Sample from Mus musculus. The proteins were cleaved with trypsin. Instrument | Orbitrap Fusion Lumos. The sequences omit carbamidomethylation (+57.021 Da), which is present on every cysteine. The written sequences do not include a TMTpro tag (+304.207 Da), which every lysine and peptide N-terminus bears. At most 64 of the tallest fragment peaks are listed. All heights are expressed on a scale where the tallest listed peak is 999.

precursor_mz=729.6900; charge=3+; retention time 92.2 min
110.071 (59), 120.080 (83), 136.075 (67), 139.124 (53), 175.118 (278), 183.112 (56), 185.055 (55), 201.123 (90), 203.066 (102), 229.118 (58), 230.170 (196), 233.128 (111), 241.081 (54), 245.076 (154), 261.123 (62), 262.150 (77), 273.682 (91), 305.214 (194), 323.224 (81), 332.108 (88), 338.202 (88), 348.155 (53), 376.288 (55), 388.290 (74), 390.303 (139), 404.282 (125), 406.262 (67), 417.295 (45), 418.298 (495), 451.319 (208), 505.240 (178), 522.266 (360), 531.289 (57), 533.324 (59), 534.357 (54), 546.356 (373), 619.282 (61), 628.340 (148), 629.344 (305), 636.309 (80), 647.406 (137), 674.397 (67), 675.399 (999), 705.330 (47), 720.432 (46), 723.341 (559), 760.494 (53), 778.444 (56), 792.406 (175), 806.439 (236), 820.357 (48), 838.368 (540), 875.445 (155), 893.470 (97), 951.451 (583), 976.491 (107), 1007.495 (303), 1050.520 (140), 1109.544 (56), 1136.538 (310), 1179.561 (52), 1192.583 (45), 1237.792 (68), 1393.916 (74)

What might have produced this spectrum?
IQEMSDEVLDSNPYSR
Conf.: secure

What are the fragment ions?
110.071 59 unknown
120.080 83 unknown
136.075 67 imm. Y
139.124 53 unknown
175.118 278 y1
183.112 56 unknown
185.055 55 int SD-H2O
201.123 90 int EV-CO
203.066 102 int SD
229.118 58 int EV
230.170 196 unknown
233.128 111 int PY-CO
241.081 54 unknown
245.076 154 int DE
261.123 62 int PY
262.150 77 y2
273.682 91 unknown
305.214 194 tag ion
323.224 81 unknown
332.108 88 int SDE
338.202 88 unknown
348.155 53 int PYS
376.288 55 unknown
388.290 74 unknown
390.303 139 a1
404.282 125 unknown
406.262 67 unknown
417.295 45 unknown
418.298 495 b1
451.319 208 unknown
505.240 178 y4-NH3
522.266 360 y4
531.289 57 unknown
533.324 59 unknown
534.357 54 unknown
546.356 373 b2
619.282 61 y5-NH3
628.340 148 unknown
629.344 305 unknown
636.309 80 y5
647.406 137 a3
674.397 67 unknown
675.399 999 b3
705.330 47 y6-H2O
720.432 46 unknown
723.341 559 y6
760.494 53 unknown
778.444 56 a4
792.406 175 unknown
806.439 236 b4
820.357 48 y7-H2O
838.368 540 y7
875.445 155 unknown
893.470 97 b5
951.451 583 y8
976.491 107 unknown
1007.495 303 unknown
1050.520 140 y9
1109.544 56 unknown
1136.538 310 unknown
1179.561 52 y10
1192.583 45 unknown
1237.792 68 unknown
1393.916 74 unknown

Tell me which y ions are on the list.
y1, y2, y4, y5, y6, y7, y8, y9 and y10.

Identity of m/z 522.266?
Assignment for m/z 522.266: y4, i.e. the last 4 residues (PYSR), charge 1+.

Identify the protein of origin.
Ubiquitin-like modifier-activating enzyme 5 (Uba5, Q8VE47), residues 38 to 53.